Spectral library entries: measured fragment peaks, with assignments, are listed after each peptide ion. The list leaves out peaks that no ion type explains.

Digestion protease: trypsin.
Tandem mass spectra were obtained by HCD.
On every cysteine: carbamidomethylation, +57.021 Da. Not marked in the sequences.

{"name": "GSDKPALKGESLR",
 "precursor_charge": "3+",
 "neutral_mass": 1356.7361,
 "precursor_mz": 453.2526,
 "msms": {"145.061": [10, "b2"],"169.098": [9, "int PA"],"173.128": [30, "int SL-CO"],"175.119": [14, "y1"],"201.124": [8, "int SL"],"244.131": [8, "y4-NH3^2"],"282.182": [11, "int PAL"],"345.204": [14, "y6^2"],"375.235": [14, "y3"],"410.274": [6, "int KPAL"],"434.248": [7, "y12^3"],"447.248": [19, "precursor-H2O^3"],"485.787": [53, "y9^2"],"504.282": [8, "y4"],"549.840": [8, "y10^2"],"556.274": [14, "b6"],"561.299": [100, "y5"],"607.344": [10, "y11^2"],"651.352": [8, "b7-H2O"],"669.355": [17, "b7"],"689.394": [22, "y6"],"802.486": [8, "y7"],"970.573": [8, "y9"]}}
Assignment confidence: high

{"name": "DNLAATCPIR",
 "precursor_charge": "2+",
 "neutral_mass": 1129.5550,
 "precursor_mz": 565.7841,
 "msms": {"175.119": [12, "y1"],"185.128": [4, "int LA"],"200.138": [9, "int NL-CO"],"202.082": [8, "a2"],"212.066": [10, "b2-H2O"],"213.050": [8, "b2-NH3"],"228.133": [7, "int NL"],"230.077": [100, "b2"],"315.165": [8, "a3"],"326.133": [3, "b3-NH3"],"343.159": [28, "b3"],"368.230": [4, "y3-NH3"],"385.255": [13, "y3"],"397.171": [8, "b4-NH3"],"414.199": [4, "b4"],"545.286": [13, "y4"],"646.333": [41, "y5"],"699.358": [8, "y6-H2O"],"717.369": [88, "y6"],"788.406": [100, "y7"],"901.492": [19, "y8"]}}
Assignment confidence: high

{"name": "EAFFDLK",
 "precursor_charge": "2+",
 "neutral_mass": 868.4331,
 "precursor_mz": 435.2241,
 "msms": {"120.081": [100, "immonium F"],"129.102": [20, "y1-H2O"],"130.086": [10, "y1-NH3"],"147.113": [26, "y1"],"173.092": [10, "a2"],"183.076": [10, "b2-H2O"],"201.087": [4, "b2"],"242.186": [4, "y2-H2O"],"260.197": [40, "y2"],"263.102": [4, "int FD"],"335.183": [6, "y5^2"],"375.223": [23, "y3"],"410.170": [15, "int FFD"],"522.292": [36, "y4"],"669.359": [19, "y5"],"740.395": [4, "y6"]}}
Assignment confidence: high

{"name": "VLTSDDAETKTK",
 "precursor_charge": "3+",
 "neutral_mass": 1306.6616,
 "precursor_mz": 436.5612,
 "msms": {"129.102": [38, "y1-H2O"],"130.087": [9, "y1-NH3"],"147.113": [17, "y1"],"161.092": [33, "int TS-CO"],"171.076": [9, "int TS-H2O"],"185.165": [100, "a2"],"187.145": [12, "int LT-CO"],"189.087": [27, "int TS"],"213.160": [29, "b2"],"215.139": [8, "int LT"],"230.150": [4, "y2-H2O"],"248.161": [12, "y2"],"376.255": [10, "y3"],"445.220": [8, "y8-H2O^2"],"454.221": [30, "y8^2"],"488.735": [9, "y9-H2O^2"],"497.738": [32, "y9^2"],"539.256": [11, "y10-H2O^2"],"548.262": [53, "y10^2"],"595.800": [10, "y11-H2O^2"],"604.799": [15, "y11^2"],"889.425": [4, "y8-H2O"],"907.436": [56, "y8"],"994.468": [29, "y9"],"1095.512": [4, "y10"]}}
Assignment confidence: high

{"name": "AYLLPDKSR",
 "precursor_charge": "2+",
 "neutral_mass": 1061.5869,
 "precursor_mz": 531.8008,
 "msms": {"136.075": [16, "immonium Y"],"175.119": [5, "y1"],"207.112": [35, "a2"],"235.107": [54, "b2"],"277.155": [5, "int YL"],"301.666": [16, "y5^2"],"348.191": [37, "b3"],"358.208": [11, "y6^2"],"390.245": [20, "y3"],"505.267": [2, "y4"],"585.297": [6, "y5-NH3"],"602.325": [100, "y5"],"715.410": [28, "y6"],"828.490": [29, "y7"]}}
Assignment confidence: high